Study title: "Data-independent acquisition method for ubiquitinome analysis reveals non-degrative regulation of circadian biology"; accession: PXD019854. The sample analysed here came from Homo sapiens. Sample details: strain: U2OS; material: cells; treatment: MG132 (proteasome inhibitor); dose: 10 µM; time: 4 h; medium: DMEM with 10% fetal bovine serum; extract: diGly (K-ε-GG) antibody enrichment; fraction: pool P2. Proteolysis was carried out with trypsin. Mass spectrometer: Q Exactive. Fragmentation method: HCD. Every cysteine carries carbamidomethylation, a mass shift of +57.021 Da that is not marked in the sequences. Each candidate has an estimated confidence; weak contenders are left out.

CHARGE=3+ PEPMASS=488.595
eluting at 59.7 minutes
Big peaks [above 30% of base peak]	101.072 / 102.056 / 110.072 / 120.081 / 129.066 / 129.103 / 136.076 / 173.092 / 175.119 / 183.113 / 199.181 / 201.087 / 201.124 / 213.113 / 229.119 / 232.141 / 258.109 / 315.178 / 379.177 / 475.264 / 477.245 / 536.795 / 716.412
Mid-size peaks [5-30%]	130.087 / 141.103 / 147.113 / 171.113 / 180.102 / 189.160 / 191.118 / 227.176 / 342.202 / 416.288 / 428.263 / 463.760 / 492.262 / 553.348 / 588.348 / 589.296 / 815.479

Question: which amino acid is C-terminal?
That is arginine (R).

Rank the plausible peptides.
LDLLM[Oxidation]QK[GG]IGM[Oxidation]R 99%

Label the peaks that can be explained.
175.119 is y1, 379.177 is y3, 492.262 is y4, 229.119 is b2, 342.202 is b3, 315.178 is y3-CH4SO, 428.263 is y4-CH4SO, 201.124 is a2, 101.072 is imm. Q

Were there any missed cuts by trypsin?
There are none.

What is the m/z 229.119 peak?
The identity of the m/z 229.119 peak is b2: the first 2 residues (LD), charge 1+.

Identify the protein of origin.
ATP-dependent RNA helicase DDX24 (DDX24, Q9GZR7), residues 535 to 545.